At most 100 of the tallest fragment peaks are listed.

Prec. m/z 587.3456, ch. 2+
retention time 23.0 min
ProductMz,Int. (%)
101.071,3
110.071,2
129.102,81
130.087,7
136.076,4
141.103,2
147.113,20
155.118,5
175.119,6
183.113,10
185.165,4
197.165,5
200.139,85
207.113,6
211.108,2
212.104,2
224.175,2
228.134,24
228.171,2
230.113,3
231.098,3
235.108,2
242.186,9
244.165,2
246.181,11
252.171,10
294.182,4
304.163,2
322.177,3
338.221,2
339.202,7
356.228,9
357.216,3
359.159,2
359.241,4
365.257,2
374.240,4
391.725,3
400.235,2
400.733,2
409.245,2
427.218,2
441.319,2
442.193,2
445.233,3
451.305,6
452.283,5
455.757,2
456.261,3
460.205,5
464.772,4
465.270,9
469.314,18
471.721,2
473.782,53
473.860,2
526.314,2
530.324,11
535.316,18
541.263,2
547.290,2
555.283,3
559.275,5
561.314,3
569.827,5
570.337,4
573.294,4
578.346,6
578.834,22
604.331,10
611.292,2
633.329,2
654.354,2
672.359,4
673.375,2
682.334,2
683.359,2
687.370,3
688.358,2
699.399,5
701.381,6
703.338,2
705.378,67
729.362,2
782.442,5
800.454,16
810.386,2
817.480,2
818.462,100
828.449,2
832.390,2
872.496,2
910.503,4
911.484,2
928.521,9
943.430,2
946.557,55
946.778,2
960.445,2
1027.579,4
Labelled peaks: y1 at 147.113; y2 at 246.181; y3 at 374.240; y5 at 604.331; y6 at 705.378; y7 at 818.462; y8 at 946.557; y8^2 at 473.782; y9^2 at 530.324; b2 at 228.134; b3 at 356.228; b4 at 469.314; b6 at 699.399; b7 at 800.454; b7^2 at 400.733; b9 at 1027.579; y1-H2O at 129.102; y1-NH3 at 130.087; y2-H2O at 228.171; y3-NH3 at 357.216; y6-H2O at 687.370; y6-NH3 at 688.358; y8-NH3^2 at 465.270; b2-NH3 at 211.108; b3-H2O at 338.221; b3-NH3 at 339.202; b4-H2O at 451.305; b4-NH3 at 452.283; b7-H2O at 782.442; b7-H2O^2 at 391.725; b8-H2O at 910.503; b8-NH3 at 911.484; b8-H2O^2 at 455.757; a2 at 200.139; a4 at 441.319; precursor-H2O^2 at 578.346; precursor-NH3^2 at 578.834; int TQ-H2O at 212.104; int TQ at 230.113; int TE at 231.098; int LK at 242.186; int ETQ at 359.159; int LTET at 445.233; int TETQ at 460.205; Imm-Q at 101.071
Suggested sequence: NLKLTETQVK (99%)
PTMs: none
Formula: C51H92N14O17
Theoretical neutral mass: 1172.6765 Da
Precursor error: +0.1 ppm
Explained intensity: 79%
Bond coverage: 9 of 9

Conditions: Recorded for this sample: run type: standard. MS2 fragmentation method: HCD. Material: synthetic peptides.